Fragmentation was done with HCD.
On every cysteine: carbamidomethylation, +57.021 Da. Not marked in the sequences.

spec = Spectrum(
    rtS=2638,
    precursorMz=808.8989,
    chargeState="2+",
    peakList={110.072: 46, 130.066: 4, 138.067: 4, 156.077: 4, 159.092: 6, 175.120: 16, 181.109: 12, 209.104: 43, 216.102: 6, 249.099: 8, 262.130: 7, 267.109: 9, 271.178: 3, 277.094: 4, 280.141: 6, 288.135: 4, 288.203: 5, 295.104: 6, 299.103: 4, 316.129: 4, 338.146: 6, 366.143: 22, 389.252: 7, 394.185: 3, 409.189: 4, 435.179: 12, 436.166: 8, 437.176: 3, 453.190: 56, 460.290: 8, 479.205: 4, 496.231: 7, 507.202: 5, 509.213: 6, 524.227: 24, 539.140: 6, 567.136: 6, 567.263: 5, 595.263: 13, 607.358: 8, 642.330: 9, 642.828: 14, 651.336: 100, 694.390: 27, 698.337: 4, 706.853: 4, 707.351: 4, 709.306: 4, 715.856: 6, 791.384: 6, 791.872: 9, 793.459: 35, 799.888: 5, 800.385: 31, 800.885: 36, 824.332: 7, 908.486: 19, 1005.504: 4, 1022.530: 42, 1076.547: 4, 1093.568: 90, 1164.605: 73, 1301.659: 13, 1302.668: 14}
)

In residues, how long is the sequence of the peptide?
14 residues long.

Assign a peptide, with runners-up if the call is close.
WEHAANDVSFATIR - secure

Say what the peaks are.
110.072 H immonium | 159.092 W immonium | 175.120 y1 | 181.109 int. HA-CO | 209.104 int. HA | 249.099 int. EH-H2O | 267.109 int. EH | 271.178 y2-NH3 | 280.141 int. HAA | 288.135 a2 | 288.203 y2 | 316.129 b2 | 338.146 int. EHA | 389.252 y3 | 394.185 int. HAAN | 435.179 b3-H2O | 453.190 b3 | 460.290 y4 | 496.231 a4 | 524.227 b4 | 595.263 b5 | 607.358 y5 | 642.330 y12-H2O++ | 642.828 y12-NH3++ | 651.336 y12++ | 694.390 y6 | 706.853 y13-H2O++ | 707.351 y13-H2O++ isotope | 709.306 b6 | 715.856 y13++ | 793.459 y7 | 799.888 precursor-H2O++ | 800.385 precursor-NH3++ | 800.885 precursor-NH3++ isotope | 824.332 b7 | 908.486 y8 | 1005.504 y9-NH3 | 1022.530 y9 | 1076.547 y10-NH3 | 1093.568 y10 | 1164.605 y11 | 1301.659 y12 | 1302.668 y12 isotope

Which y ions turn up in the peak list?
y1, y2, y3, y4, y5, y6, y7, y8, y9, y10, y11, y12 and y13.

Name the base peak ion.
The identity of the m/z 651.336 peak is y12++: the last 12 residues (HAANDVSFATIR), charge 2+.

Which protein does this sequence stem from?
Signal transducer and activator of transcription 1-alpha/beta (STAT1, P42224), residues 43 to 56.